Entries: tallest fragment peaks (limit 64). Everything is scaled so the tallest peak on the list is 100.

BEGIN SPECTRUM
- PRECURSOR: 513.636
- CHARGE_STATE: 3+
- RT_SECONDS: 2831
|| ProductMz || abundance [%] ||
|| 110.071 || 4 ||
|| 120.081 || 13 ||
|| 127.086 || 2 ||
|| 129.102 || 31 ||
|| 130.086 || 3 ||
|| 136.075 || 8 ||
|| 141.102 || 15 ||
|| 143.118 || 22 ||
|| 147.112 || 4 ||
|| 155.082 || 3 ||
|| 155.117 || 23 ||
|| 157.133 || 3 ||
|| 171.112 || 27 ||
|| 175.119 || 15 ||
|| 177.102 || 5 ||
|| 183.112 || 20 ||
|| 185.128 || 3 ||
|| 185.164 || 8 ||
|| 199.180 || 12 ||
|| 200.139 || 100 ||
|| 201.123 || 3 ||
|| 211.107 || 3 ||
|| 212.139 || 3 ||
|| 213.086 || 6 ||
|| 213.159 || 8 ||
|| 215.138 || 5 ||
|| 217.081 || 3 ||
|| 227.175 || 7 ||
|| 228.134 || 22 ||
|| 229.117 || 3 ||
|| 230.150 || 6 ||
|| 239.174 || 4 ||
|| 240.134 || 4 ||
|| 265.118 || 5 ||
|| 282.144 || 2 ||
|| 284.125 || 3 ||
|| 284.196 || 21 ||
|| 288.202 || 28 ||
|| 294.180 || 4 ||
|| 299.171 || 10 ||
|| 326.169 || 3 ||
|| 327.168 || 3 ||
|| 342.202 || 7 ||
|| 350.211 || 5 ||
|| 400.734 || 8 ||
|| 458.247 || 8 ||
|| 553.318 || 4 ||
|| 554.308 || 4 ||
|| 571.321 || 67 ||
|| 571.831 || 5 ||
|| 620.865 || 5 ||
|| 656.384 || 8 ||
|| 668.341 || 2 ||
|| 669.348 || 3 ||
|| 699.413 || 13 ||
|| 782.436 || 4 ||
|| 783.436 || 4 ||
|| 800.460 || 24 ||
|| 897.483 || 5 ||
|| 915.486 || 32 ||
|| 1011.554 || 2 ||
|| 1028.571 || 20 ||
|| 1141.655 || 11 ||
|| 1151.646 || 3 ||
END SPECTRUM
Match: NIAVLLDTKGPEIR (almost certain)
PTMs: none
Molecular formula: C68H119N19O21
Explained intensity: 74%
Backbone bonds with an ion: 10 of 13
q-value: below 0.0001
Precursor neutral mass: 1537.886 Da
Fragment ions:
mz,ion
175.119,y1
288.202,y2
571.321,y5
699.413,y6
350.211,y6^2
800.460,y7
400.734,y7^2
915.486,y8
458.247,y8^2
1028.571,y9
1141.655,y10
620.865,y11^2
656.384,y12^2
228.134,b2
299.171,b3
783.436,y7-NH3
897.483,y8-H2O
1011.554,y9-NH3
211.107,b2-NH3
282.144,b3-NH3
200.139,a2
127.086,int(GP-CO)
143.118,int(AV-CO)
155.082,int(GP)
157.133,int(IA-CO)
171.112,int(AV)
185.128,int(IA)
185.164,int(VL-CO)
199.180,int(LL-CO)
201.123,int(LD-CO)
212.139,int(TK-H2O)
213.159,int(VL)
217.081,int(DT)
227.175,int(LL)
229.117,int(LD)
230.150,int(TK)
284.125,int(GPE)
284.196,int(IAV)
342.202,int(LLD)

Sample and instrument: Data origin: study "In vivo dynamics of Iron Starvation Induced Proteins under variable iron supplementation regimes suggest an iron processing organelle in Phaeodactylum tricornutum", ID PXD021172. Species of origin: Phaeodactylum tricornutum. Enzymatic digestion was performed using trypsin. Instrument | Q Exactive Plus.